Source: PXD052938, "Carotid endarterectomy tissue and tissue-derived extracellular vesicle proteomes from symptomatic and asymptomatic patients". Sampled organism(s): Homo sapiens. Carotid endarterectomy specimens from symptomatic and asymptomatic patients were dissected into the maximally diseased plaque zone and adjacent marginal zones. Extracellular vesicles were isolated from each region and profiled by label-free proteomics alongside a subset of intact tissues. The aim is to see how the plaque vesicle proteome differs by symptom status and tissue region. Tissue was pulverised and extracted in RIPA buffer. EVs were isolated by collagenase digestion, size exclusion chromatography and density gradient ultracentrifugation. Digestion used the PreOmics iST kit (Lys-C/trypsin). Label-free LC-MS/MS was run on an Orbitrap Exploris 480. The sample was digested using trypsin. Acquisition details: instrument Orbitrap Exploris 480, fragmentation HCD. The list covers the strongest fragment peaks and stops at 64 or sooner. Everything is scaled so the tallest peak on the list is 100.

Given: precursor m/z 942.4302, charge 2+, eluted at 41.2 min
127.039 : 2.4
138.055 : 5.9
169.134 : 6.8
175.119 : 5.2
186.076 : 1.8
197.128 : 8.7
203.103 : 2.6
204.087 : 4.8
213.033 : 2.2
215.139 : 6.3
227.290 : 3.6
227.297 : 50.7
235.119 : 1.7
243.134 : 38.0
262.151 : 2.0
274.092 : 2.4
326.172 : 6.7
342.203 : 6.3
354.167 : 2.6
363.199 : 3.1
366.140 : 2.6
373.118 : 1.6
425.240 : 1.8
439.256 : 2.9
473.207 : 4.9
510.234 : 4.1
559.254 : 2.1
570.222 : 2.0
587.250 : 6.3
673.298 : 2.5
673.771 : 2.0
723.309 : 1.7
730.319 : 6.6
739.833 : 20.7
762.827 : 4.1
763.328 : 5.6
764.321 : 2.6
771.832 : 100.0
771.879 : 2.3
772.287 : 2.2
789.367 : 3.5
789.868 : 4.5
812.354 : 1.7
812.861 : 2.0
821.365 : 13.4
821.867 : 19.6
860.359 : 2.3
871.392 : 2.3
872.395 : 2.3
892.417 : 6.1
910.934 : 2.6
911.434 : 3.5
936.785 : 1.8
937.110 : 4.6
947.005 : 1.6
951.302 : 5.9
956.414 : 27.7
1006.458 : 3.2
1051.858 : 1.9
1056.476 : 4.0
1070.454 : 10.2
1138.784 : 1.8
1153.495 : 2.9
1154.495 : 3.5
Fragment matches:
- y1, 175.119
- y2, 262.151
- y3, 363.199
- y4, 510.234
- y5, 673.298
- y6, 730.319
- y8, 956.414
- y9, 1070.454
- y11^2, 673.771
- y12^2, 723.309
- y13^2, 771.832
- y14^2, 821.365
- b2, 243.134
- b3, 342.203
- b4, 439.256
- y8-64, 892.417
- y9-64, 1006.458
- y10-64, 1153.495
- y13-64^2, 739.833
- y13-18^2, 762.827
- y14-64^2, 789.367
- y14-18^2, 812.354
- a2, 215.139
- int VP-28, 169.134
- int VP, 197.128
- int EVP, 326.172
- int EVPV, 425.240
- int PVEM[+15.9949], 473.207
- int PVEM[+15.9949]N, 587.250
- y13-18^2+i, 763.328
- y14-64^2+i, 789.868
- y14-18^2+i, 812.861
- y14^2+i, 821.867
- y10-64+i, 1154.495
Call: LEVPVEM[+15.9949]NPEGYM[+15.9949]TSR 0.99
Mods: oxidation on M7 and oxidation on M13
Molecular formula: C79H126N20O29S2
Calculated mass: 1882.8441 Da
Matched intensity: 72%
Cleavages seen: 12 of 15
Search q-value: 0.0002
Protein's organism: Homo sapiens
Residues whose order the peaks leave open: L1-E2, E6-M7, P9-E10